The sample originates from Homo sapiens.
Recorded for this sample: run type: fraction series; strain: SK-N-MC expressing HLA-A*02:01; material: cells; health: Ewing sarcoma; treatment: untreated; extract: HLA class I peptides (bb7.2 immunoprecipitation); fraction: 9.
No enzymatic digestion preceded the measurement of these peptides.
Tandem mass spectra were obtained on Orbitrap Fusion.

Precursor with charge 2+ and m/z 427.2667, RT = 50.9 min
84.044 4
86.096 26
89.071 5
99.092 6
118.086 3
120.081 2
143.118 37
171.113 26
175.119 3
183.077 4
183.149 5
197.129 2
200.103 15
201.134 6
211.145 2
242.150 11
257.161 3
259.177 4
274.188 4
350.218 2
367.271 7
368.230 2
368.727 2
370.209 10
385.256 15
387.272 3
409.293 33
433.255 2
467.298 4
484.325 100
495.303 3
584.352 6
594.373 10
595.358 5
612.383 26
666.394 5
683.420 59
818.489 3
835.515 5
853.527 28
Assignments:
- 118.086: y1 +V
- 274.188: y2 +R
- 387.272: y3 +L
- 484.325: y4 +P
- 612.383: y5 +Q
- 683.420: y6 +A
- 171.113: b2 +GL
- 242.150: b3 +A
- 370.209: b4 +Q
- 368.727: b7^2 +PLR
- 257.161: y2-NH3
- 467.298: y4-NH3
- 595.358: y5-NH3
- 666.394: y6-NH3
- 143.118: a2
- 853.527: precursor
- 183.149: internal PL-CO
- 200.103: internal AQ
- 211.145: internal PL
- 495.303: internal QPLR
- 84.044: Q-NH3 immonium
- 86.096: L/I immonium
Top candidate: GLAQPLRV
How sure: confident, 99%
Elemental formula: C38H68N12O10; Calculated monoisotopic mass: 852.5181 Da; Mass error: +0.8 ppm; Explained intensity: 76%; Bonds covered: 6 of 7; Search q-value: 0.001; Taxon: Homo sapiens; Precursor neutral mass: 852.519 Da; Order taken from the database: G1-L2